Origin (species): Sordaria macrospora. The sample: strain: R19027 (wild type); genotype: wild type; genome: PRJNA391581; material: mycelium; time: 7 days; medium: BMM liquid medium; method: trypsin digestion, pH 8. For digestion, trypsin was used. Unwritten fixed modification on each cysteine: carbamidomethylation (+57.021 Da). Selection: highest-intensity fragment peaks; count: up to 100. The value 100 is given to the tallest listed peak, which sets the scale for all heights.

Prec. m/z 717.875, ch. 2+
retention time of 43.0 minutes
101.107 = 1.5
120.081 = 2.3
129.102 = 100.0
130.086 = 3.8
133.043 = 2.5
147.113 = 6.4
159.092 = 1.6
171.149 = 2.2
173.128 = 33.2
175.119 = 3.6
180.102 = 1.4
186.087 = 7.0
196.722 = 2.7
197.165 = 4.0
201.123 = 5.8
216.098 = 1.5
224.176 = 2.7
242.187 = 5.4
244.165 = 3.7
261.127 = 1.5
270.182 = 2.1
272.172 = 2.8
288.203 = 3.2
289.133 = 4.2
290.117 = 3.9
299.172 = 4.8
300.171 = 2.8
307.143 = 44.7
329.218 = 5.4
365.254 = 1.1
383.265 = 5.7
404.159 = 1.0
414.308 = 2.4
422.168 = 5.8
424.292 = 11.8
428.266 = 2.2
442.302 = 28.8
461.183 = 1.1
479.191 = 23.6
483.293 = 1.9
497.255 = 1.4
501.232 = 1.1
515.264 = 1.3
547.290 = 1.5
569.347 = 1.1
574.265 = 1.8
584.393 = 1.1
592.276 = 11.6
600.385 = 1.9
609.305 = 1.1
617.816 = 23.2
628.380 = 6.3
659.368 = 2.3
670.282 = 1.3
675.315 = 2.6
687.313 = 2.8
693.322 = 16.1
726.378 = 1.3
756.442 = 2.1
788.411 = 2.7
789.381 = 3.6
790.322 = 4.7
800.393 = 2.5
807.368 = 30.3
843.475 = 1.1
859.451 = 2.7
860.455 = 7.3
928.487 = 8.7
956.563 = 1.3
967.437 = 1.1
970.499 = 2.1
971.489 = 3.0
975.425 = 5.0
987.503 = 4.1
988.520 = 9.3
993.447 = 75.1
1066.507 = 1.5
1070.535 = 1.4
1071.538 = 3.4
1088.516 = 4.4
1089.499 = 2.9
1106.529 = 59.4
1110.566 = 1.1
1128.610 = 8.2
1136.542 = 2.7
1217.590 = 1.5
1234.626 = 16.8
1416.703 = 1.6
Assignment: SIKLWNTLGDCK
Confidence in the match: high
Share of listed intensity explained: 81%; Backbone bonds with an ion: 10 of 11; Protein: Guanine nucleotide-binding protein subunit beta-like protein (SMACR_07639, A0A8S9A073); Species: Sordaria macrospora; Neutral mass: 1433.735 Da; Order taken from the database: S1-I2
What each peak is:
101.107: imm K
129.102: y1-H2O
130.086: y1-NH3
133.043: imm C(cam)
147.113: y1
159.092: imm W
173.128: a2
201.123: b2
216.098: NT internal
242.187: IK internal
289.133: y2-H2O
290.117: y2-NH3
300.171: LW internal
307.143: y2
329.218: b3
404.159: y3-H2O
414.308: a4
422.168: y3
424.292: b4-H2O
428.266: KLW internal
442.302: b4
461.183: y4-H2O
479.191: y4
515.264: LWNT internal
574.265: y5-H2O
592.276: y5
600.385: a5
609.305: y10-NH3++
617.816: y10++
628.380: b5
675.315: y6-H2O
693.322: y6
807.368: y7
843.475: b7
956.563: b8
993.447: y8
1088.516: y9-H2O
1089.499: y9-NH3
1106.529: y9
1128.610: b10
1217.590: y10-NH3
1234.626: y10